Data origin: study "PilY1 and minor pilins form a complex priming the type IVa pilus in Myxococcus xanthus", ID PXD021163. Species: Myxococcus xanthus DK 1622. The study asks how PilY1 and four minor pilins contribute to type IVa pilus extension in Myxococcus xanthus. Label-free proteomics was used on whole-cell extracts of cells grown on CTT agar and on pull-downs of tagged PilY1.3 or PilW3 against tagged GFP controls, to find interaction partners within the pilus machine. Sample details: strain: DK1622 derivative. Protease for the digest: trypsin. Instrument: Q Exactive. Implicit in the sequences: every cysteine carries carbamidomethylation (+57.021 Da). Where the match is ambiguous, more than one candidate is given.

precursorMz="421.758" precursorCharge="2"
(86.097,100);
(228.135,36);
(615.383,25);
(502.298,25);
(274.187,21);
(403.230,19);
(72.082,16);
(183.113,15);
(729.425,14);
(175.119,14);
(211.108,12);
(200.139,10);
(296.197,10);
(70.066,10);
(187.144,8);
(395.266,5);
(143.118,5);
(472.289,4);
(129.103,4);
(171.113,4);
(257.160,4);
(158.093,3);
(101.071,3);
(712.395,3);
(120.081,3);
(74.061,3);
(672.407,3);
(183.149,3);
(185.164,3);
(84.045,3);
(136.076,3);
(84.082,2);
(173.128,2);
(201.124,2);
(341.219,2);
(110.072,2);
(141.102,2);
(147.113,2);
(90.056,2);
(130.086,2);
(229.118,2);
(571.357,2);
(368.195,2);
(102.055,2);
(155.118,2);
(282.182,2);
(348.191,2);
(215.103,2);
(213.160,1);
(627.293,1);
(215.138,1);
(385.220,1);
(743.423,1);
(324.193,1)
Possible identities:
* NLLVDLR, toss-up, 45%
* LVQVVER, long shot, 10%
* anything else, toss-up, 45%
Another sequence also explains some of the peaks.
Peak labels (first sequence): y1 at 175.119 | y3 at 403.230 | y4 at 502.298 | y5 at 615.383 | b2 at 228.135 | b3 at 341.219 | y1-NH3 at 158.093 | y3-H2O at 385.220 | b2-NH3 at 211.108 | b3-NH3 at 324.193 | a2 at 200.139 | LV-CO internal at 185.164 | DL-CO internal at 201.124 | LV internal at 213.160 | VD internal at 215.103 | DL internal at 229.118 | imm(V) at 72.082 | imm(L/I) at 86.097